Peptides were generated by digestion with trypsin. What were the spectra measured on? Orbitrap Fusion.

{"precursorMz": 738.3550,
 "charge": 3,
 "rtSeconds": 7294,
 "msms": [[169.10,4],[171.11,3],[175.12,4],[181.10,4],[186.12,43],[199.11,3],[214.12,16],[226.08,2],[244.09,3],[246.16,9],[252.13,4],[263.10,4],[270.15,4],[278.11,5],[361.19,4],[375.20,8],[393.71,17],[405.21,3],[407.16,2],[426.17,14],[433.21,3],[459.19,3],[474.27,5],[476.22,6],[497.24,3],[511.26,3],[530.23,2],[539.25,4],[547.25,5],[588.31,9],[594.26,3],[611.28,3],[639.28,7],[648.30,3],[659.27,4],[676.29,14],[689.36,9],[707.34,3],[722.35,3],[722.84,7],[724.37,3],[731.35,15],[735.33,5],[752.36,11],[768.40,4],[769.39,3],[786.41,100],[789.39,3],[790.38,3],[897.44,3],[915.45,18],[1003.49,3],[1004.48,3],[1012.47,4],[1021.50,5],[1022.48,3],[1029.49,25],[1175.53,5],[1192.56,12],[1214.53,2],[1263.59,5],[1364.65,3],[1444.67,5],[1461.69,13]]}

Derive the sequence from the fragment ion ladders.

Neutral mass 2212.043 Da (precursor m/z 738.3550, 3+).

The y ladder begins at 19.018 (water plus a proton) and is read from the C-terminus:
y1 175.12: +156.10 = R
y2 246.16: +71.04 = A
y3 375.20: +129.04 = E
y4 474.27: +99.07 = V
y5 588.31: +114.04 = N
y6 689.36: +101.05 = T
y7 786.41: +97.05 = P
y8 915.45: +129.04 = E
y9 1029.49: +114.04 = N
y10 1192.56: +163.07 = Y
y11 1263.59: +71.03 = A
y12 1364.65: +101.06 = T
y13 1461.69: +97.04 = P
Last y ion to whole peptide (MH+): 751.36 = an unresolved gap

Starting from a proton (1.007), the b series reads from the N-terminus:
b2 214.12: +213.11 = a gap consistent with G + R, or N + V
b3 361.19: +147.07 = F
b4 476.22: +115.03 = D
b5 639.28: +163.06 = Y
b6 752.36: +113.08 = L/I
b 1021.50: +269.14 = an unresolved gap

Putting the steps together: [gap 213.11]FDYLPTAYNEPTNVEAR. This is not a full sequence. L is written for L/I.

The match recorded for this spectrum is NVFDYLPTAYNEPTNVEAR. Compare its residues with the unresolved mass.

NV accounts for the 213.11 gap (calc. 213.111).
Peptide mass: 2212.044 Da (calculated).

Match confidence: 0.99
Identified fragments: y1 175.12, y2 246.16, y3 375.20, y4 474.27, y5 588.31, y6 689.36, y7 786.41, y7^2 393.71, y8 915.45, y9 1029.49, y10 1192.56, y11 1263.59, y12 1364.65, y13 1461.69, y13^2 731.35, b2 214.12, b3 361.19, b4 476.22, b5 639.28, b6 752.36, b9 1021.50, y7-18 768.40, y7-17 769.39, y8-18 897.44, y9-17 1012.47, y10-17 1175.53, y13-17 1444.67, y13-18^2 722.35, y13-17^2 722.84, b4-17 459.19, b6-17 735.33, b9-18 1003.49, b9-17 1004.48, a2 186.12, a5 611.28, a6 724.37, int(PT-28) 171.11, int(PT-18) 181.10, int(PT) 199.11, int(NE-18) 226.08, int(NE) 244.09, int(PTA-18) 252.13, int(FD) 263.10, int(PTA) 270.15, int(YN) 278.11, int(YNE) 407.16, int(FDY) 426.17, int(PTAY) 433.21, int(FDYL) 539.25, int(PTAYN) 547.25, int(PTAYNE) 676.29